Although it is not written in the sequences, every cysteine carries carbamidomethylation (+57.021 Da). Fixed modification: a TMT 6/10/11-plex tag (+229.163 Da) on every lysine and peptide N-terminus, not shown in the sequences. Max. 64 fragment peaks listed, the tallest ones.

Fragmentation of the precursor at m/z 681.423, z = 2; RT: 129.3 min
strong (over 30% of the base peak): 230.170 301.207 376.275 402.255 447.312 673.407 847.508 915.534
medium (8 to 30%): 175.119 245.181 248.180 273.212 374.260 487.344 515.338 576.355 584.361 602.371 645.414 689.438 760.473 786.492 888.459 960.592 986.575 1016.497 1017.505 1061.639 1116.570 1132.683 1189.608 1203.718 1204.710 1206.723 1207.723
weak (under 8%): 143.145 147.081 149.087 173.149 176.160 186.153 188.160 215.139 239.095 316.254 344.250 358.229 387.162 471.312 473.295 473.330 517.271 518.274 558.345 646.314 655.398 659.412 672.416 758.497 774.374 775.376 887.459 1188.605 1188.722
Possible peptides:
  ATISALEAK 99%
Mods: only the fixed ones; Calculated mass: 1360.8332 Da; Share of listed intensity explained: 65%; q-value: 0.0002; From protein: Myosin-10 (MYH10, P35580); Organism: Homo sapiens
Assignments: 215.139 int(TI), 230.170 intact tag, 273.212 a1, 301.207 b1, 374.260 a2, 376.275 y1, 402.255 b2, 447.312 y2, 487.344 a3, 515.338 b3, 558.345 y3-H2O, 576.355 y3, 584.361 b4-H2O, 602.371 b4, 645.414 a5, 655.398 b5-H2O, 672.416 precursor-H2O²⁺, 673.407 b5, 689.438 y4, 758.497 a6, 760.473 y5, 786.492 b6, 847.508 y6, 915.534 b7, 960.592 y7, 986.575 b8, 1061.639 y8

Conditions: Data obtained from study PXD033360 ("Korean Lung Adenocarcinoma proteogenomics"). Organism of origin: Homo sapiens. The sample: material: lung tissue; clinical group: never-smoker lung adenocarcinoma without EGFR or ALK alteration; extract: tryptic peptides, high-pH reversed-phase fraction, global proteome; fraction: 4. The peptides come from proteins digested with trypsin. Fragmentation was carried out by HCD, with Q Exactive as the instrument.